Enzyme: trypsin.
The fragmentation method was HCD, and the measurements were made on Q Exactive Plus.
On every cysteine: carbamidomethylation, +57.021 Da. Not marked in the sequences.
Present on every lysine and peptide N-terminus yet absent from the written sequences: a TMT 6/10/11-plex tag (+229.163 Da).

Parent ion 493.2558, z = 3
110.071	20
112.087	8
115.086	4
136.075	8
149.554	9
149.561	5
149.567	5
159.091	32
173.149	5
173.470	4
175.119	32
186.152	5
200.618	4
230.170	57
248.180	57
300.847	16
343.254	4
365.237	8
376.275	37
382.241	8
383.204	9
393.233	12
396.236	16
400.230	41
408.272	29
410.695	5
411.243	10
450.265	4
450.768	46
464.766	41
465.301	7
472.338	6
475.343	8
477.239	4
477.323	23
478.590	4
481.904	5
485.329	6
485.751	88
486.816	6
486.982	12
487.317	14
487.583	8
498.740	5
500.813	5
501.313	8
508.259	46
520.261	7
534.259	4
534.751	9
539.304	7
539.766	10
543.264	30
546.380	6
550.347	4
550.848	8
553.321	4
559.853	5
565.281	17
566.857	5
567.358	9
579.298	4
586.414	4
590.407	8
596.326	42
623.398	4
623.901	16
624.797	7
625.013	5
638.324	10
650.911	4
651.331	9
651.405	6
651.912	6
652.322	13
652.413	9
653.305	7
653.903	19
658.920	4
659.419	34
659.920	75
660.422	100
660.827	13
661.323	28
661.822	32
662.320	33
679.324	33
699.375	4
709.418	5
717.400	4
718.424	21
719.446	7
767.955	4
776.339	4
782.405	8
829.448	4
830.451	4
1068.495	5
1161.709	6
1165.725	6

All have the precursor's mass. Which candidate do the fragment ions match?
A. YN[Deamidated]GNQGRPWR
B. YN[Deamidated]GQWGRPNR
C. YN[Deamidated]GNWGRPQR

Candidate C.

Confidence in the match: almost certain
Interpreted peaks:
m/z 112.09: imm(R-NH3)
m/z 136.08: imm(Y)
m/z 159.09: imm(W)
m/z 175.12: y1
m/z 200.62: y3 2+
m/z 230.17: cleaved tag
m/z 365.24: a1
m/z 383.20: y3-NH3
m/z 393.23: b1
m/z 400.23: y3
m/z 477.24: y8-NH3 2+
m/z 485.75: y8 2+
m/z 487.58: p-NH3 3+
m/z 508.26: b2
m/z 534.75: y9-NH3 2+
m/z 539.30: y4-NH3
m/z 539.77: b7 2+
m/z 543.26: y9 2+
m/z 565.28: b3
m/z 596.33: y5-NH3
m/z 651.33: a4
m/z 652.32: b9 2+
m/z 679.32: b4
m/z 782.41: y6-NH3
m/z 1068.50: y9-NH3